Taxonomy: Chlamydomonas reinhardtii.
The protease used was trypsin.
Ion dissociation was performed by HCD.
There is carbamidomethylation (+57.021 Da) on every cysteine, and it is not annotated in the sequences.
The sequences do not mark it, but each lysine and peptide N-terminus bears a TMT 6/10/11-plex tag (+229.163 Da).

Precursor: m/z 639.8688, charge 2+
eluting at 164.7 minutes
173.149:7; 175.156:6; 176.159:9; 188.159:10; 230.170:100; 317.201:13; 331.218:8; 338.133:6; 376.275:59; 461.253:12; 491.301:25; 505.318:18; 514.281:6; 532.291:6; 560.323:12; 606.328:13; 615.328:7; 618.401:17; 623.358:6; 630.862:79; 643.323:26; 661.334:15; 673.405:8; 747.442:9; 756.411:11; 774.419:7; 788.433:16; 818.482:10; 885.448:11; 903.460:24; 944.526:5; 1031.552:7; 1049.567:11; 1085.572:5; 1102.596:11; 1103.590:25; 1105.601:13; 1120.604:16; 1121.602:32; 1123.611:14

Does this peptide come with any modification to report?
Yes. Present: deamidation on N5.

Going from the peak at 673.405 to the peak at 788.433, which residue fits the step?
The observed gap, 115.028, agrees with the residue mass of asparagine (N) with deamidation, 115.027.

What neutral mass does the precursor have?
Using (m/z − 1.00728) × 2, the mass is 1277.723 Da.

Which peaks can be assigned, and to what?
376.275	y1 +K
491.301	y2 +D
606.328	y3 +N[Deamidated]
331.218	b1 +T
560.323	b3 +TQ
673.405	b4 +L
788.433	b5 +N[Deamidated]
903.460	b6 +D
885.448	b6-H2O
630.862	precursor-H2O^2
230.170	tag ion

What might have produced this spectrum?
TTQLN[Deamidated]DK
Certainty: firm, 99%
Alternative assignments: none found

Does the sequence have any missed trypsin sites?
Missed sites: 0.

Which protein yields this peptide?
Dynein gamma chain, flagellar outer arm (ODA2, Q39575), residues 3470 to 3476; the same sequence is also encoded elsewhere (other genes: 1).